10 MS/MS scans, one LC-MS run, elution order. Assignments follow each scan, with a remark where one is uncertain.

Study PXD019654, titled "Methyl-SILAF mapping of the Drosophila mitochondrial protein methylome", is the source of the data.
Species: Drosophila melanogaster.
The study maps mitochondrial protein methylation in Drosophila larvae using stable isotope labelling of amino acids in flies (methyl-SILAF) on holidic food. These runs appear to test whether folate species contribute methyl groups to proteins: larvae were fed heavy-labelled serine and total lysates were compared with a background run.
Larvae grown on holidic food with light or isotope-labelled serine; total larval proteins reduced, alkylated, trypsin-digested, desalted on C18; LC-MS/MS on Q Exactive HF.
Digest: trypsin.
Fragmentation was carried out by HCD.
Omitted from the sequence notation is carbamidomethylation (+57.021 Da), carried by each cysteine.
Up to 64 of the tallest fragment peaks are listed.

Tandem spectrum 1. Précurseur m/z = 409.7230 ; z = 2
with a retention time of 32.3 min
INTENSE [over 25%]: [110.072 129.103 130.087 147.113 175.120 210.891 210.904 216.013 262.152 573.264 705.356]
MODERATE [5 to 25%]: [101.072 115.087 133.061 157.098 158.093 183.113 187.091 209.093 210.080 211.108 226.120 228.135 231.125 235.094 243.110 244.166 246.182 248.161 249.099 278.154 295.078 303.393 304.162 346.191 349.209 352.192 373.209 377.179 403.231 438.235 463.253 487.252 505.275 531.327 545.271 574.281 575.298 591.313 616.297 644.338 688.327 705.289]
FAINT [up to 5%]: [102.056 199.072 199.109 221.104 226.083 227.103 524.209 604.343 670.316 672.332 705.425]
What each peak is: 147.113 = y1 +K | 248.161 = y2 +T | 349.209 = y3 +T | 463.253 = y4 +N | 591.313 = y5 +Q | 705.356 = y6 +N | 228.135 = b2 +IN | 672.332 = b6 | 129.103 = y1-H2O | 130.087 = y1-NH3 | 574.281 = y5-NH3 | 688.327 = y6-NH3 | 211.108 = b2-NH3 | 644.338 = a6 | 101.072 = imm(Q)
Candidate: INQNTTK, 98%
Elemental formula: C33H59N11O13; Cleavages seen: 6 of 6; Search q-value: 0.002

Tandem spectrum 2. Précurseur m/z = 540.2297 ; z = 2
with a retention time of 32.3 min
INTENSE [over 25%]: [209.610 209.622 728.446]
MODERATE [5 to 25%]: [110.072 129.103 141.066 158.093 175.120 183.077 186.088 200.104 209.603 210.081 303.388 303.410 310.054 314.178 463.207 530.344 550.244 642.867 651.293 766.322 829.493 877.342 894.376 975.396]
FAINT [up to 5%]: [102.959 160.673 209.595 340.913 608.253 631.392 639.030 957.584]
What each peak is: 175.120 = y1 +R | 463.207 = y3 +QC | 550.244 = y4 +S | 651.293 = y5 +T | 766.322 = y6 +D | 894.376 = y7 +Q | 186.088 = b2 +NA | 877.342 = y7-NH3 | 158.093 = a2
Candidate: NAQDTSQCR, 90%
Elemental formula: C39H66N16O18S; Cleavages seen: 6 of 8; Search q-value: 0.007

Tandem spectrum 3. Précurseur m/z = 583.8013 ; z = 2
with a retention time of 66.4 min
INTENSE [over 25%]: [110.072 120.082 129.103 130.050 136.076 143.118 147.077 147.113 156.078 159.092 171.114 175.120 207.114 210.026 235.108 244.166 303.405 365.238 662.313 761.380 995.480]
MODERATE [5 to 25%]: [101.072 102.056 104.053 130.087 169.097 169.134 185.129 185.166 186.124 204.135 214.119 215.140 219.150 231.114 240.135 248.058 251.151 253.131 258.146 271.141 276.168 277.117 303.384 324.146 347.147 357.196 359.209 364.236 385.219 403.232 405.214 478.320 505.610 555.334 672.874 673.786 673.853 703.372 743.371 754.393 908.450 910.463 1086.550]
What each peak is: none made
Candidate: unassigned

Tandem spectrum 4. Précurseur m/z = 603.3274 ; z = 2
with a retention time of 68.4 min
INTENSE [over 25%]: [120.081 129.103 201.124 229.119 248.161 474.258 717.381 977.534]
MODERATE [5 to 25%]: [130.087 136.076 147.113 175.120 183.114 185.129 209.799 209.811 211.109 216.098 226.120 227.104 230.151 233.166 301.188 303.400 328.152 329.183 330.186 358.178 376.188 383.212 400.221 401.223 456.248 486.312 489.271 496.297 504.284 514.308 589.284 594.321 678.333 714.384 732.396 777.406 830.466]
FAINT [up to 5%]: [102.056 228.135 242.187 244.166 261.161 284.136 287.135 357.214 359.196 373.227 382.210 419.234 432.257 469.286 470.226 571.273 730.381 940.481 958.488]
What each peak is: 147.113 = y1 +K | 248.161 = y2 +T | 830.466 = y7 | 977.534 = y8 +F | 489.271 = y8²⁺ | 229.119 = b2 +DI | 376.188 = b3 +F | 730.381 = b6 +EPK | 958.488 = b8 +VE | 129.103 = y1-H2O | 130.087 = y1-NH3 | 230.151 = y2-H2O | 359.196 = y3-H2O | 211.109 = b2-H2O | 358.178 = b3-H2O | 940.481 = b8-H2O | 201.124 = a2 | 594.321 = prec-H2O²⁺ | 357.214 = int. KVE | 102.056 = imm(E) | 120.081 = imm(F)
Candidate: DIFEPKVETK, 80%

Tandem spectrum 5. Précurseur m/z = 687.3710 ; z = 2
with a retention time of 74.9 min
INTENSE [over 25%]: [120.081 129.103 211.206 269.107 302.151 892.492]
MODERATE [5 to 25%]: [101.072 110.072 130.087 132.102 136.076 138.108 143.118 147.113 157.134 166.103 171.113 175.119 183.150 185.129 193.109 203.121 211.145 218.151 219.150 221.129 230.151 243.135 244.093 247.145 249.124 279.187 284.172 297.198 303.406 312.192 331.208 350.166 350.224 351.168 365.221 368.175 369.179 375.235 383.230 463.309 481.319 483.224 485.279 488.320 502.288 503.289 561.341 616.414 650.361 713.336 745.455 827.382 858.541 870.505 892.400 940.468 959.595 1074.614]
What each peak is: 175.119 = y1 +R | 375.235 = y3 +TV | 488.320 = y4 +L | 616.414 = y5 +K | 745.455 = y6 +E | 858.541 = y7 +I | 959.595 = y8 +T | 1074.614 = y9 +D | 101.072 = imm(Q)
Candidate: GNQDTIEKLTVR, 90%
Elemental formula: C57H100N18O21; Cleavages seen: 8 of 11; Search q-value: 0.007

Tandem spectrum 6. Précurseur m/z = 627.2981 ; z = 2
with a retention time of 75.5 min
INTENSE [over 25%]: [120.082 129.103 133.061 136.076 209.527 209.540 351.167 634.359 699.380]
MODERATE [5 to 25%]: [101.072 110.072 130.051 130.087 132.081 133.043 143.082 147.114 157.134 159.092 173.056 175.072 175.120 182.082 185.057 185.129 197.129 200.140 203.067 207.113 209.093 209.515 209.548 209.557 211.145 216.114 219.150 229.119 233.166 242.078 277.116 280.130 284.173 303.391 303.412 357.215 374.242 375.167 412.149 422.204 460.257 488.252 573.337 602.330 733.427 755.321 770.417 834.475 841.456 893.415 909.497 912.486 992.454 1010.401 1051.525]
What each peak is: 147.114 = y1 +K | 374.242 = y3 +NL | 634.359 = y5 +PY | 733.427 = y6 +V | 834.475 = y7 +T | 1051.525 = y9 +GC | 203.067 = b2 +DS | 129.103 = y1-H2O | 130.087 = y1-NH3 | 357.215 = y3-NH3 | 185.057 = b2-H2O | 242.078 = b3-H2O | 175.072 = a2 | 375.167 = int. PYN | 488.252 = int. PYNL | 133.043 = imm(C(cam)) | 136.076 = imm(Y)
Candidate: DSGCTVPYNLK, 98%
Elemental formula: C53H84N14O19S; Cleavages seen: 6 of 10; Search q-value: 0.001

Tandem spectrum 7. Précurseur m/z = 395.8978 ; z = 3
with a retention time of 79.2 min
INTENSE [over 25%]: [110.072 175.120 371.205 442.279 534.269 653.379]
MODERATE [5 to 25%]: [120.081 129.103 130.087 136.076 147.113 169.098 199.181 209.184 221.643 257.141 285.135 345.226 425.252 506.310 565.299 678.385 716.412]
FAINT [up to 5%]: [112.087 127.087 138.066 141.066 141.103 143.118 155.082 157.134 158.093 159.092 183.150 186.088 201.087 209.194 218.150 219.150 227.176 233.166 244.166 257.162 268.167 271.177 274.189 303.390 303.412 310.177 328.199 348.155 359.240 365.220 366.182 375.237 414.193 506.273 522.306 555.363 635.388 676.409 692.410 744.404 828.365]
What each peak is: 175.120 = y1 +R | 345.226 = y3 +GL | 442.279 = y4 +P | 221.643 = y4²⁺ | 555.363 = y5 +L | 744.404 = b5 | 158.093 = y1-NH3 | 271.177 = y2-NH3 | 328.199 = y3-NH3 | 425.252 = y4-NH3 | 268.167 = int. LPG | 112.087 = imm(R-NH3) | 159.092 = imm(W)
Candidate: CWRKLPGLR, 65%

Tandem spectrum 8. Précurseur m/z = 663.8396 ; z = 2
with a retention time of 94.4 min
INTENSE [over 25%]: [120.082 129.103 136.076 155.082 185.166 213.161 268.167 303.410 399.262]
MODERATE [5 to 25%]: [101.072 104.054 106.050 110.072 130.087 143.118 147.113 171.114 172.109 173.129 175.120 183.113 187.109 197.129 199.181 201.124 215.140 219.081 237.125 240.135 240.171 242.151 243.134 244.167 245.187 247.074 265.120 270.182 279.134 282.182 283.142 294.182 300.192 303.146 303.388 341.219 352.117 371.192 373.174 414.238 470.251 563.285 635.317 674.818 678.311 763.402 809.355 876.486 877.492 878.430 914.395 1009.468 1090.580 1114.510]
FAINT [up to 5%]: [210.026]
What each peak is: none made
Candidate: no reliable match

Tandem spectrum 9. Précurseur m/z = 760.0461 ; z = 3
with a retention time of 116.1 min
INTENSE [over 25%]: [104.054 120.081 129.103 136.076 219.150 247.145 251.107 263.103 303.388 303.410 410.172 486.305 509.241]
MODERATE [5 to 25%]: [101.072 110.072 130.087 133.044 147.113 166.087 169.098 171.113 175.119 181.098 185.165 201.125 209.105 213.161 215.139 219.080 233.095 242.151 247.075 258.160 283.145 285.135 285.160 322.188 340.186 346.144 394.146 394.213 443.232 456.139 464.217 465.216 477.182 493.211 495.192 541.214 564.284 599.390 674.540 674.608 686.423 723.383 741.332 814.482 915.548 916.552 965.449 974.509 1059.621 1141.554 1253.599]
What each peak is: 175.119 = y1 +R | 486.305 = y4 +PTI | 599.390 = y5 +L | 686.423 = y6 +S | 814.482 = y7 +Q | 974.509 = y8 +C | 285.135 = b2 +HF | 723.383 = b6 | 1141.554 = b10 | 340.186 = int. PLE | 101.072 = imm(Q) | 110.072 = imm(H) | 120.081 = imm(F) | 133.044 = imm(C(cam)) | 136.076 = imm(Y)
Candidate: HFPLEVTTTDYCQSLPTIR, 99%
Elemental formula: C101H156N26O32S; Cleavages seen: 9 of 18; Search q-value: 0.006

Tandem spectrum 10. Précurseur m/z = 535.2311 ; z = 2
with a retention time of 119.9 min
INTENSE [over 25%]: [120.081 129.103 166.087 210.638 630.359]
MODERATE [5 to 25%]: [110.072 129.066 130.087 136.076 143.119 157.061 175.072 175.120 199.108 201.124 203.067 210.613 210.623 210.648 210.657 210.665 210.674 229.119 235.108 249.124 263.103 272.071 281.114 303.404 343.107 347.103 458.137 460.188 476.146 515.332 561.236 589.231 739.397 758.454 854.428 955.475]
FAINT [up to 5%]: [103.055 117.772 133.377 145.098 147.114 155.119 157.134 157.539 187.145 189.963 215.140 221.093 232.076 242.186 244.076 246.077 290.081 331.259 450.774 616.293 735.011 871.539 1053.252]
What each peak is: none made
Candidate: not identified